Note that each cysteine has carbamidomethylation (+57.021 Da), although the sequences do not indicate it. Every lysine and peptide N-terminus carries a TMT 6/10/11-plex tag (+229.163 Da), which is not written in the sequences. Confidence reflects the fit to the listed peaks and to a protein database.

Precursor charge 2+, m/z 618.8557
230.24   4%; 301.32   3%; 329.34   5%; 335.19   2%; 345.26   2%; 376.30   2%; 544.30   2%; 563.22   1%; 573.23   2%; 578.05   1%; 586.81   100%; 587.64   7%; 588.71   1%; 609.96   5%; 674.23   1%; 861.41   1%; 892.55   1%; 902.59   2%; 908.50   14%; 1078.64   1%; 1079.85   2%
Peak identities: 345.26: b1 | 376.30: y1 | 544.30: b3 | 609.96: prec-H2O++ | 861.41: b6
Putative IDs:
  DAQM[+15.9949]GIK [90%]
PTMs: oxidation on M4 | Molecular formula: C47[13C]8H95N11[15N]2O16S | Monoisotopic mass: 1235.6950 Da | Mass error: +1.5 ppm | Explained intensity: 7% | Cleavages seen: 3 of 6 | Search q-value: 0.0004 | Source protein: Calnexin 1 (PAPYR_8154, A0ABQ8UFE8) | Protein positions: 99-105 | Stretches of unproven order: A2-Q3, M4-I6

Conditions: The sample was obtained from Paratrimastix pyriformis. Conditions of this sample: material: cells; tmt channels: differential centrifugation subcellular fractions (LOPIT). The peptides result from digestion with trypsin. Instrument and fragmentation method: Orbitrap Fusion, CID. Fragment tolerance: 0.5 m/z.